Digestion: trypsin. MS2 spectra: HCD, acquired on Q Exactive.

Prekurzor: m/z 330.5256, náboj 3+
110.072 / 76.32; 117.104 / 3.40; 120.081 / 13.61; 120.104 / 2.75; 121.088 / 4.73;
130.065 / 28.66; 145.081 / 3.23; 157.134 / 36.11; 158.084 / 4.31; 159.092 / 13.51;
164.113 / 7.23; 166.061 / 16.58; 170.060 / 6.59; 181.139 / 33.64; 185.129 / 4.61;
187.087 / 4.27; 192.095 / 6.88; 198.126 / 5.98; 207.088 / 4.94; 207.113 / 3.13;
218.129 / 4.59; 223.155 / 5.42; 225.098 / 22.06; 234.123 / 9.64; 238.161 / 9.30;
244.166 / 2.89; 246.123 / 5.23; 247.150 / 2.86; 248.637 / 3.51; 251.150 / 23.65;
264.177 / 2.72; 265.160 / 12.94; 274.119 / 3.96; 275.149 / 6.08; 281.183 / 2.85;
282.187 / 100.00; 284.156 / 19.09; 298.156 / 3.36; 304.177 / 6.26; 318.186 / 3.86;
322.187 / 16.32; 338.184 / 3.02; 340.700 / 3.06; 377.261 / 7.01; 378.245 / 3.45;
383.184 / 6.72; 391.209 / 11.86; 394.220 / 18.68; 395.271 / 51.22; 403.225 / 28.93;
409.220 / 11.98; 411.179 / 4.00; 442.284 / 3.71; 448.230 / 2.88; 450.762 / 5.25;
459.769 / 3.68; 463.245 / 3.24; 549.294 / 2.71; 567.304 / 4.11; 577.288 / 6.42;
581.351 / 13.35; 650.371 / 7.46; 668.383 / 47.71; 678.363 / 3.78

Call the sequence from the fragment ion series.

The precursor's neutral mass is 988.555 Da, given m/z 330.5256 and charge 3+.

The y ladder begins at 19.018 (water plus a proton) and is read from the C-terminus:
y1 181.139: +162.121 = R(+6.02)
y2 282.187: +101.048 = T
y3 395.271: +113.084 = L/I
y4 581.351: +186.080 = W
y5 668.383: +87.032 = S
Delta mass, final y ion to intact peptide (MH+): 321.18 = a stretch that the mass alone does not identify

b series, read from the N-terminus, beginning at a proton (1.007):
b2 185.129: +184.122 = a gap that fits A + L/I (order open)
b3 322.187: +137.058 = H
b4 409.220: +87.033 = S

What the steps support is [184.122]HSWLTR(+6); they leave the rest open. Mass does not tell L from I, so L stands for either.

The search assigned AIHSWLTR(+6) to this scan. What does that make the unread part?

Gap 184.122 -> AI (184.121)
Calculated mass 988.555 Da; observed 988.555 Da.

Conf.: 99%
Ion assignments: y1 181.139; y2 282.187; y3 395.271; y4 581.351; y5 668.383; y6²⁺ 403.225; y7²⁺ 459.769; b2 185.129; b3 322.187; b4 409.220; b5²⁺ 298.156; y1-NH3 164.113; y2-H2O 264.177; y2-NH3 265.160; y3-H2O 377.261; y3-NH3 378.245; y5-H2O 650.371; y6-H2O²⁺ 394.220; y7-H2O²⁺ 450.762; b3-H2O 304.177; b4-H2O 391.209; b5-H2O 577.288; a2 157.134; int. HS-H2O 207.088; int. IH-CO 223.155; int. HS 225.098; int. SW-CO 246.123; int. IH 251.150; int. SW 274.119; int. IHS 338.184; int. HSW 411.179; immonium H 110.072; immonium W 159.092